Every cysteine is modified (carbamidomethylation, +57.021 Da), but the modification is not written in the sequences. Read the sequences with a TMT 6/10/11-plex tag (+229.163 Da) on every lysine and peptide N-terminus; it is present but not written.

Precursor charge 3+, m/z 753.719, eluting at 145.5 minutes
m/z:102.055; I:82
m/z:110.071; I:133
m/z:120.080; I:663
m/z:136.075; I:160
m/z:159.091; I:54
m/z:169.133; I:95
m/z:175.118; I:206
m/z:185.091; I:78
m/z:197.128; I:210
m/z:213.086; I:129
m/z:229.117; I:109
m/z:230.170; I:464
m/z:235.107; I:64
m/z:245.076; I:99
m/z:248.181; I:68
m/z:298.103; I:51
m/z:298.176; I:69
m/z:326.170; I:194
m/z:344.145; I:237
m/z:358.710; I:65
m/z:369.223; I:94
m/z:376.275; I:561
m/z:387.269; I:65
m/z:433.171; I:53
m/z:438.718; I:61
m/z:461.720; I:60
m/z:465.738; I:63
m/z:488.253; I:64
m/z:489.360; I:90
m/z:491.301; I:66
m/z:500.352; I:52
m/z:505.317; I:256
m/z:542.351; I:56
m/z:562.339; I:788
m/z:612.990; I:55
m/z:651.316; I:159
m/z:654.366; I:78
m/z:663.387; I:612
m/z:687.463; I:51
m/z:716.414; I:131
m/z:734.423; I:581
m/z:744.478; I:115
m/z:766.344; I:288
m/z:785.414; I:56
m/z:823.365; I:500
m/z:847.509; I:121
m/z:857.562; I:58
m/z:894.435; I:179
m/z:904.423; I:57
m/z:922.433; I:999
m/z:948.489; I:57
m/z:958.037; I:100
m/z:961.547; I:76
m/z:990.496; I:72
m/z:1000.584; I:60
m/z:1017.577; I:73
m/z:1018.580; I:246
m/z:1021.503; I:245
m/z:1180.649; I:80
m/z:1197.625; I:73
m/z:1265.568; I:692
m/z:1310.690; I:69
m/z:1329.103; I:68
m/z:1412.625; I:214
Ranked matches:
1. EEYN[+0.9840]GVVEDFLATGEK (0.99)
Bonds covered: 13 of 15; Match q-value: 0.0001; Protein: Peptidase M1 leukotriene A4 hydrolase/aminopeptidase C-terminal domain-containing protein (RNPEP, A0ABI7YND1); Location: 261-276; Protein's organism: Felis catus; Residues the ladder does not order: E1-E2, E8-D9
Peak assignments:
ion	m/z
immonium E	102.055
immonium F	120.080
immonium Y	136.075
internal VE	229.117
tag ion	230.170
internal ED	245.076
internal VED	344.145
y_5-H2O++	358.710
y_1	376.275
b_2	488.253
y_2	505.317
y_3	562.339
b_3	651.316
y_4	663.387
y_5-H2O	716.414
y_5	734.423
b_4	766.344
b_5	823.365
y_6	847.509
a_6	894.435
b_6-H2O	904.423
b_6	922.433
b_7	1021.503
b_9	1265.568

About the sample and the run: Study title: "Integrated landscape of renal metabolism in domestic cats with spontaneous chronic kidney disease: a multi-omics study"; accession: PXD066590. Derived from Felis catus. Sample conditions: material: kidney cortex. Proteolytic enzyme: trypsin. For these measurements the instrument was Orbitrap Fusion Lumos.